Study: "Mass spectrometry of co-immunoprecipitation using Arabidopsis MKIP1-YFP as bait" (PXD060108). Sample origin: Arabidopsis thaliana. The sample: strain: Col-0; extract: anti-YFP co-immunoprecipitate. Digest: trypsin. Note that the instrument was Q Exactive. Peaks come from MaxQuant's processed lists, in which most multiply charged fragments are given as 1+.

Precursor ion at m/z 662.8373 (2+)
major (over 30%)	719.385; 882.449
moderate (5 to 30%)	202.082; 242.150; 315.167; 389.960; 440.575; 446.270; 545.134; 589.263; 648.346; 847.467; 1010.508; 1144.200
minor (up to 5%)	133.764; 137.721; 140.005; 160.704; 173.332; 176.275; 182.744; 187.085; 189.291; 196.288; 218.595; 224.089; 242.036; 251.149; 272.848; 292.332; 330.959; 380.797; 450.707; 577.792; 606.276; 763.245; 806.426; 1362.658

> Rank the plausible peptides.
SNLQYAAMSALR
Conf.: secure, 99%
Runners-up: -

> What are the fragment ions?
202.082 (b2); 242.150 (int(LQ)); 315.167 (b3); 446.270 (y4); 589.263 (b5-NH3); 648.346 (y6); 719.385 (y7); 882.449 (y8); 1010.508 (y9)

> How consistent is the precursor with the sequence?
The theoretical m/z is 662.8375, which gives an error of -0.4 ppm.

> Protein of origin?
SH3 domain-containing protein (TASH3, F4IL68), residues 285 to 296; number of other genes with the same peptide: 5.

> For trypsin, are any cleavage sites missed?
No missed sites.